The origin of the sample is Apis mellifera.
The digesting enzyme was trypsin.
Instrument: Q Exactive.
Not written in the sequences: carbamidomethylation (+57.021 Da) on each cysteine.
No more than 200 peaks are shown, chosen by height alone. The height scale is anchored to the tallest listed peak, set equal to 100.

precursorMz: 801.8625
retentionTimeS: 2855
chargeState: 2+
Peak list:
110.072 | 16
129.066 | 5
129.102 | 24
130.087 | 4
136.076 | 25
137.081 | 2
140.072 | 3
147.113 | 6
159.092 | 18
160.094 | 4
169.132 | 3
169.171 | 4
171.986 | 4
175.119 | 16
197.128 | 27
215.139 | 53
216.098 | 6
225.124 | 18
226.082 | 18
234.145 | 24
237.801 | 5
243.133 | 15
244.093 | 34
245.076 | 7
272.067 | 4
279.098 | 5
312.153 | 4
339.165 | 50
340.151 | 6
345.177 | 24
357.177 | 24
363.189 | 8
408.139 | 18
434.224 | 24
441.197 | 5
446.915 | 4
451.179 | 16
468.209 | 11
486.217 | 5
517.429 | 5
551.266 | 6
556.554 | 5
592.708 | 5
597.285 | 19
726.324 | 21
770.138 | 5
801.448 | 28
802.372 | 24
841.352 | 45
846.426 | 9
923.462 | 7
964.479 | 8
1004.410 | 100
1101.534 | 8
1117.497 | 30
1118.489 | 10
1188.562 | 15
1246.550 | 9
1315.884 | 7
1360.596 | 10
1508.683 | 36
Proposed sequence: ELNELYDEYAESK (confidence 99%)
Modifications: none
Chemical formula: C70H103N15O28
Calculated monoisotopic mass: 1601.7097 Da
Precursor error: +0.5 ppm
Fragment ions: {"147.113": "y1 +K", "234.145": "y2 +S", "363.189": "y3 +E", "434.224": "y4 +A", "597.285": "y5 +Y", "726.324": "y6 +E", "841.352": "y7 +D", "1004.410": "y8 +Y", "1117.497": "y9 +L", "1246.550": "y10 +E", "1360.596": "y11 +N", "243.133": "b2 +EL", "357.177": "b3 +N", "486.217": "b4 +E", "129.102": "y1-H2O", "130.087": "y1-NH3", "345.177": "y3-H2O", "225.124": "b2-H2O", "339.165": "b3-H2O", "340.151": "b3-NH3", "468.209": "b4-H2O", "215.139": "a2", "216.098": "NE-CO internal", "226.082": "NE-H2O internal", "244.093": "NE internal", "245.076": "DE internal", "279.098": "YD internal", "408.139": "YDE internal", "451.179": "YAES internal", "136.076": "imm(Y)", "137.081": "imm(Y) M+1"}